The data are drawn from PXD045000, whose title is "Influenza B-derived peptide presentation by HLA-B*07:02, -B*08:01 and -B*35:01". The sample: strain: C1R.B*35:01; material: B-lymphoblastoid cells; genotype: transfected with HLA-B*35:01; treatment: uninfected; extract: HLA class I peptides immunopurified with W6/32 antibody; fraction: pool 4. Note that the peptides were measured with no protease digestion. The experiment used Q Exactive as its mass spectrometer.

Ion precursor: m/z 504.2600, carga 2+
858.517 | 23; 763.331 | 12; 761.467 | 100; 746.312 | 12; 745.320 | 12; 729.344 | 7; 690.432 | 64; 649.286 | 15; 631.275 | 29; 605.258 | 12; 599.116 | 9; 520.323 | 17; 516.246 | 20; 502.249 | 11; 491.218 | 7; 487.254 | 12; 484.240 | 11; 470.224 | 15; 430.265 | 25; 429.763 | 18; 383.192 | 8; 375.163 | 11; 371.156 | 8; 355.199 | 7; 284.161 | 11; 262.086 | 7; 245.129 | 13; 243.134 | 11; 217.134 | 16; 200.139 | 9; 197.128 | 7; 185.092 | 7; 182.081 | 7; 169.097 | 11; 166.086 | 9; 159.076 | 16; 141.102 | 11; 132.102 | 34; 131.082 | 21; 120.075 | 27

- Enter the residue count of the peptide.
  The peptide has 9 residues.

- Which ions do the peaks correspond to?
  a2 131.082, y1 132.102, b2 159.076, b4-H2O 371.156, b5-H2O 484.240, internal-TELM[+15.9949] 491.218, b5 502.249, b6-H2O 631.275, b6 649.286, b7-H2O 745.320, b7 763.331

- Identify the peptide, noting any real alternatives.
    SATELM[+15.9949]NIL: 99%
Probably co-isolated: FPAGIVRVF, 2+, precursor 503.30. Ions: y1 166.086, b2 245.129, y4 520.323, y6 690.432, y7 761.467, y8 858.517